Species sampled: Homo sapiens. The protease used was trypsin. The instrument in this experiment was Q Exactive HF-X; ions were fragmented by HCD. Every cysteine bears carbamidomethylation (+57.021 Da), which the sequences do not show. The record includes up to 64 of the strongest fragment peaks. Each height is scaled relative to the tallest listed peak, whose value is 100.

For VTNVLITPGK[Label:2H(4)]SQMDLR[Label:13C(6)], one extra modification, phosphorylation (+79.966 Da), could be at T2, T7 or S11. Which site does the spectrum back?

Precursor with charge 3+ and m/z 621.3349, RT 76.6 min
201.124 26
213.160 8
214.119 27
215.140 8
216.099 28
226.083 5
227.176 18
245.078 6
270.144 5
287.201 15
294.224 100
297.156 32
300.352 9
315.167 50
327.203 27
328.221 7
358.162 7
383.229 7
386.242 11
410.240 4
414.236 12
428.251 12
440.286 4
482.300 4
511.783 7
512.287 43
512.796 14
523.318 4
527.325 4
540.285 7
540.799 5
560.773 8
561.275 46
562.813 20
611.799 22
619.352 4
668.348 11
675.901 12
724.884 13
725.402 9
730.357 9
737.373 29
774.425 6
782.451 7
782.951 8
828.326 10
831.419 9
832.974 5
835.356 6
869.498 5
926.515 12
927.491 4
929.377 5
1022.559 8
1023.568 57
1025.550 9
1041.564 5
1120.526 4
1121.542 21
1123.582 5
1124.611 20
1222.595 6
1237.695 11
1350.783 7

The answer is S11, corresponding to VTNVLITPGK[Label:2H(4)]S[Phospho]QMDLR[Label:13C(6)]. Agreement with y9²⁺ at 561.275, y6 at 835.356 and y9 at 1121.542 is found for S11 but not for T7. A modification at S11 accounts for b2 at 201.124, b3 at 315.167 and y9²⁺ at 561.275, whereas one at T2 does not.

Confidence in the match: near certain
Peak annotations: y2 (294.22), y9-H3PO4 (1023.57), b3 (315.17), y9²⁺ (561.28), y9-H3PO4²⁺ (512.29), b3-H2O (297.16), y6-H3PO4 (737.37), int TN (216.10), int NVL (327.20), int NV (214.12), b2 (201.12), y10²⁺ (611.80), y9 (1121.54), y10-H3PO4 (1124.61), y10-H3PO4²⁺ (562.81), int LI (227.18), int PGK[Label:2H(4)] (287.20), y12²⁺ (724.88), int TNVL (428.25), b4 (414.24), y12-H3PO4²⁺ (675.90), y8-H3PO4 (926.52), y11-H3PO4 (1237.70), y5 (668.35), a4 (386.24), int IT (215.14), y14-H3PO4²⁺ M+1 (782.95), int VL (213.16), y4 (540.29), y14-H3PO4²⁺ (782.45), y12-H3PO4 (1350.78), int LIT (328.22), y10 (1222.60), y6 (835.36), y13²⁺ (774.43), y15-H3PO4²⁺ (832.97), y7-H3PO4 (869.50), int NVLI (440.29), y11-H3PO4²⁺ (619.35), b5 (527.33)